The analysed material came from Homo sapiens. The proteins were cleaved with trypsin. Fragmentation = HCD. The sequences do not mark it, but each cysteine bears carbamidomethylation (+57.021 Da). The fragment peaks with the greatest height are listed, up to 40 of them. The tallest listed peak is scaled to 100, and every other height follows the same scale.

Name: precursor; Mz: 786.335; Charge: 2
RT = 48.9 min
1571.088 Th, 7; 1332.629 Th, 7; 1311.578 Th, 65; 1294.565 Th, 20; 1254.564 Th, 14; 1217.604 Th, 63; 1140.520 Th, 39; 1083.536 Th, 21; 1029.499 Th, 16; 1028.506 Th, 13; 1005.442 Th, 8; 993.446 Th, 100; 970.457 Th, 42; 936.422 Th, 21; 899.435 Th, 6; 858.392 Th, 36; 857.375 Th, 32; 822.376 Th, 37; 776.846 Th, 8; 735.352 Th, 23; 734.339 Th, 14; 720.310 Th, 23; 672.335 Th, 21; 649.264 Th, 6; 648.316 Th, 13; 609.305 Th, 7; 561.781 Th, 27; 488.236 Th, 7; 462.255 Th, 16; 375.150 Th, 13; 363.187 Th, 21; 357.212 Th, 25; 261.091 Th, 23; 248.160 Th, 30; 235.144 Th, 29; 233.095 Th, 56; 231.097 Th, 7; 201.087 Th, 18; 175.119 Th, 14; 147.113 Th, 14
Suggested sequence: CVGNFGNSSGEVDTK with an M+1 precursor (confidence 0.55); or CVGN[Deamidated]FGNSSGEVDTK (confidence 0.35)
Source protein: CWF19-like protein 1 (CWF19L1, Q69YN2)
Location: 160-174
Fragment assignments for the leading candidate: [(147.11, "y1+"), (248.16, "y2+"), (363.19, "y3+"), (462.26, "y4+"), (648.32, "y6+"), (735.35, "y7+"), (822.38, "y8+"), (936.42, "y9+"), (993.45, "y10+"), (1140.52, "y11+"), (1254.56, "y12+"), (1311.58, "y13+"), (1294.57, "y13-NH3+"), (776.85, "precursor-H2O++")]